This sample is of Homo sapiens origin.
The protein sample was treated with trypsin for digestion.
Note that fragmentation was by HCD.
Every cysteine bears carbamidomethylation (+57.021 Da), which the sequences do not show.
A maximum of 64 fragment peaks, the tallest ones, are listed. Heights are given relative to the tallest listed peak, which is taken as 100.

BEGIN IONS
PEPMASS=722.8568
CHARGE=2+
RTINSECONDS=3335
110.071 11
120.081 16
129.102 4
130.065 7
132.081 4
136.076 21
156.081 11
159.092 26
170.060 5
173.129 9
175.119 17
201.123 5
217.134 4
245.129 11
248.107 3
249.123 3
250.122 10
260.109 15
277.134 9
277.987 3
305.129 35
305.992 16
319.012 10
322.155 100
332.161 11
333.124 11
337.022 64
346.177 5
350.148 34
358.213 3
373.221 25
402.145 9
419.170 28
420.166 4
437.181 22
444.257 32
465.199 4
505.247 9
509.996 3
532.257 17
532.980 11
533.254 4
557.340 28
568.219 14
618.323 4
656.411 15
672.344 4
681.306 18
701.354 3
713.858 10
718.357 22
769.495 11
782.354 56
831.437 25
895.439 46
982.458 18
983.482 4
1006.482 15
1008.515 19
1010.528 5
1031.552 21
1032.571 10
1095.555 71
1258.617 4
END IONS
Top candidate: WYSIITIM[Oxidation]MDR [0.85]
PTMs: oxidation on M8; Theoretical neutral mass: 1443.6890 Da; Precursor error: +6.9 ppm; Explained intensity: 54%; Order not shown by the fragments: M8-D10
Matched peaks: 136.076: imm. Y; 159.092: imm. W; 173.129: int SI-28; 175.119: y1; 201.123: int SI; 322.155: a2; 350.148: b2; 419.170: b3-18; 437.181: b3; 532.257: b4-18; 568.219: y4; 681.306: y5; 718.357: y6-64; 782.354: y6; 831.437: y7-64; 895.439: y7; 1008.515: y8; 1031.552: y9-64; 1095.555: y9; 1258.617: y10